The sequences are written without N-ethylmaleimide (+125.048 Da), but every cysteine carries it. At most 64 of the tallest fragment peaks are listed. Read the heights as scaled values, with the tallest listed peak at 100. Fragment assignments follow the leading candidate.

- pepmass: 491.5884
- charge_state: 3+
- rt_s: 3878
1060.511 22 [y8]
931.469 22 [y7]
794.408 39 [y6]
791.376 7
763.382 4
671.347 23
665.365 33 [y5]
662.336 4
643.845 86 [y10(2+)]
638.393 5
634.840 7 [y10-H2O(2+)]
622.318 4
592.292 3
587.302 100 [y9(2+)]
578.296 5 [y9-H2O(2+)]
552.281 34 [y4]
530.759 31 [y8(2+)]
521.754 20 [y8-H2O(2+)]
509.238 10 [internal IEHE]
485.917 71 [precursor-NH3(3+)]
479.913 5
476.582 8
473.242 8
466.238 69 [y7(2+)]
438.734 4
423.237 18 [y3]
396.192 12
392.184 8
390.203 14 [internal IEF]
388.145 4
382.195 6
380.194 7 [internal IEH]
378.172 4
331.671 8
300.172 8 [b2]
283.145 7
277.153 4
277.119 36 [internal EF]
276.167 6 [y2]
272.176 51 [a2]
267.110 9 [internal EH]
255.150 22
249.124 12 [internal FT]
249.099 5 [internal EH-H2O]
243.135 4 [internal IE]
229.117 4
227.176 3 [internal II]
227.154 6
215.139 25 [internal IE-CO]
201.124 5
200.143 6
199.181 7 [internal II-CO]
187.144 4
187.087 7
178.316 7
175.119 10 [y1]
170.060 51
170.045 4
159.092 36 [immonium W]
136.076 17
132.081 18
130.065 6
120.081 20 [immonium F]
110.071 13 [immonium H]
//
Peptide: WIIEHEIEFTR - near certain
Elemental formula: C69H101N17O19 | Precursor error: -1.8 ppm | Bond coverage: 10 of 10

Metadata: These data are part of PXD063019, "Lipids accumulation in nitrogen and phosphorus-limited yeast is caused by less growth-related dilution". Organisms in this study: Yarrowia lipolytica and Rhodotorula toruloides. The sample: strain: IFO0880; material: cells; method: label-free data-dependent acquisition, Orbitrap Fusion Lumos. Enzyme used for proteolysis: trypsin. Fragmentation technique: HCD.